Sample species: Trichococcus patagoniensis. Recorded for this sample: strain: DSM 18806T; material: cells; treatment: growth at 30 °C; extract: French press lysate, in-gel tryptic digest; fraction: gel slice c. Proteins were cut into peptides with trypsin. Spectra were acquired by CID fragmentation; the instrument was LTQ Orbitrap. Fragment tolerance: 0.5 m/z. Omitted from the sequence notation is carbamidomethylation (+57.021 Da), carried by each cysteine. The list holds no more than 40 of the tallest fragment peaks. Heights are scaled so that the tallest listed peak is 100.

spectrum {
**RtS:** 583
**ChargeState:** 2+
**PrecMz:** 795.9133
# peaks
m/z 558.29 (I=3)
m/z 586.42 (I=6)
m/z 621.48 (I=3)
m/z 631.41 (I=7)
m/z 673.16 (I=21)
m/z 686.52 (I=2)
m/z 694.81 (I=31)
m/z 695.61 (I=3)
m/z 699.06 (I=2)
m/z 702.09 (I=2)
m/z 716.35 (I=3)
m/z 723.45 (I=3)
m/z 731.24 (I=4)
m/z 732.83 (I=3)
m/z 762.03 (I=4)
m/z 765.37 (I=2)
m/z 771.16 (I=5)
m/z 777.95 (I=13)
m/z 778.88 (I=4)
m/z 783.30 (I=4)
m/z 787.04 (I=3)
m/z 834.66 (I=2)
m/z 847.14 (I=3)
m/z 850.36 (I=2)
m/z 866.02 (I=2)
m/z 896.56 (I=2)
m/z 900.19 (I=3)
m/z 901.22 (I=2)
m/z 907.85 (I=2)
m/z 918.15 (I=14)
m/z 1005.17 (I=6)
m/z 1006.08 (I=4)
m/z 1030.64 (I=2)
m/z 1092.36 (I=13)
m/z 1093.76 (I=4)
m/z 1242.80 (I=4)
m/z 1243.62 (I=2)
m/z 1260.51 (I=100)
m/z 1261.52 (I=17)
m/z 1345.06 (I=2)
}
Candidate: MAKPASSSSAPTQTVK
Confidence: confident
Mods: none
Precursor mass error: +2.3 ppm
Matched intensity: 63%
Bond coverage: 4 of 15
From protein: Membrane protein insertase YidC (yidC, A0A2T5ILF0)
Position in protein: 274-289
Protein's organism: Trichococcus patagoniensis
Precursor neutral mass: 1589.812 Da
Ion assignments: 673.16 is b7 or y6, 694.81 is y14++, 847.14 is b9, 918.15 is b10 or y9, 1092.36 is y11, 1260.51 is y13, 1261.52 is y13 13C